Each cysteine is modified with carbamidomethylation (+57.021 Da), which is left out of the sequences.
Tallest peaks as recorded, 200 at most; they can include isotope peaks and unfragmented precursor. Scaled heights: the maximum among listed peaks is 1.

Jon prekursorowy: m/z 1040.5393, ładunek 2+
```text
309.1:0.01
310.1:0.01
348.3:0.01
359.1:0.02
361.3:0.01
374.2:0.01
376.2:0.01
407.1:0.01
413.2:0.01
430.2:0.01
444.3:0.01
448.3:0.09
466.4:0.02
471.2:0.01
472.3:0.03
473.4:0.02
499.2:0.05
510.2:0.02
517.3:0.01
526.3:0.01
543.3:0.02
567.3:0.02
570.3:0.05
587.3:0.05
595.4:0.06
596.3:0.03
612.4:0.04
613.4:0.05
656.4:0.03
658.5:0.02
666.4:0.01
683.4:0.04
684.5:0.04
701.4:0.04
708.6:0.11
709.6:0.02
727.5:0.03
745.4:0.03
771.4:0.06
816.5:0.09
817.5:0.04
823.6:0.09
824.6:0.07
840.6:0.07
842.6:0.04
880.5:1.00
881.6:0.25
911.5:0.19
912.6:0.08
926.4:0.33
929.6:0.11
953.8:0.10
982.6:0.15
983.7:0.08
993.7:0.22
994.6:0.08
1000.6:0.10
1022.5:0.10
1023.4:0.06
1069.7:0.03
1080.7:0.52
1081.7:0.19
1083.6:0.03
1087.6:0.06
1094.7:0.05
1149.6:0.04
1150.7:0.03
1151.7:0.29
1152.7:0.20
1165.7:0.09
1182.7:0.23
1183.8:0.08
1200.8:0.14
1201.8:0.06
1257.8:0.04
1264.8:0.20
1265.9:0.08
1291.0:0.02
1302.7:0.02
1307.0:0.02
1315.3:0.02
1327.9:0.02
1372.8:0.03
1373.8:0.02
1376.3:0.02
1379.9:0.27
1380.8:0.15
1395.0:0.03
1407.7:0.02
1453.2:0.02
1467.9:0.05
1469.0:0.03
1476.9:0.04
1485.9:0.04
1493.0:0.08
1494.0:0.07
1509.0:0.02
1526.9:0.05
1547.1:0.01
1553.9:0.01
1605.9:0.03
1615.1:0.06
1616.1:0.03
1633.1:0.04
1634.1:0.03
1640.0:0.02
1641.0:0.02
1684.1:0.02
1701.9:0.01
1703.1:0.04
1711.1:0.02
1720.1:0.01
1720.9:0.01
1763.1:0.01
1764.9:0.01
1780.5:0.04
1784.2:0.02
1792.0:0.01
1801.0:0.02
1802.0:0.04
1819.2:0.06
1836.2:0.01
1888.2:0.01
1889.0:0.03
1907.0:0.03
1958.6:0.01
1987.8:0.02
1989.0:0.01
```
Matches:
  ASAPNFLDLASIGDLFSVSR (confidence 0.99)
Calculated monoisotopic mass: 2079.0637 Da | Precursor neutral mass: 2079.064 Da | Stretches of unproven order: A1-A3, P4-N5, S17-V18, S19-R20
Assignments: 448.3: y4, 595.4: y5, 708.6: y6, 823.6: y7, 880.5: y8, 993.7: y9, 1080.7: y10, 1151.7: y11, 1264.8: y12, 1379.9: y13, 1493.0: y14, 1640.0: y15, 926.4: y17 2+, 701.4: b7, 816.5: b8, 929.6: b9, 1000.6: b10, 1087.6: b11, 1200.8: b12, 1257.8: b13, 1372.8: b14, 1485.9: b15, 1633.1: b16, 1819.2: b18, 683.4: b7-H2O, 684.5: b7-NH3, 911.5: b9-H2O, 982.6: b10-H2O, 1069.7: b11-H2O, 1182.7: b12-H2O, 1467.9: b15-H2O, 1615.1: b16-H2O, 1701.9: b17-H2O, 1703.1: b17-NH3, 1802.0: b18-NH3, 709.6: y6 iso1, 817.5: b8 iso1, 881.6: y8 iso1, 994.6: y9 iso1, 1081.7: y10 iso1, 1152.7: y11 iso1, 1201.8: b12 iso1, 1265.9: y12 iso1, 1373.8: b14 iso1, 1380.8: y13 iso1, 1494.0: y14 iso1, 1634.1: b16 iso1, 1641.0: y15 iso1

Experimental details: organism=Populus tremula x Populus alba. Leaf extract chitin magnetic-bead pull-down, SDS-PAGE, excised gel region in-gel trypsin digest, C18 stage tip; nanoLC on Acclaim PepMap RSLC, Orbitrap Velos Pro, data-dependent top15 CID in ion trap (MaxQuant peak lists). The digesting enzyme was trypsin. MS used: LTQ Orbitrap Velos. Fragment tolerance: 0.5 m/z.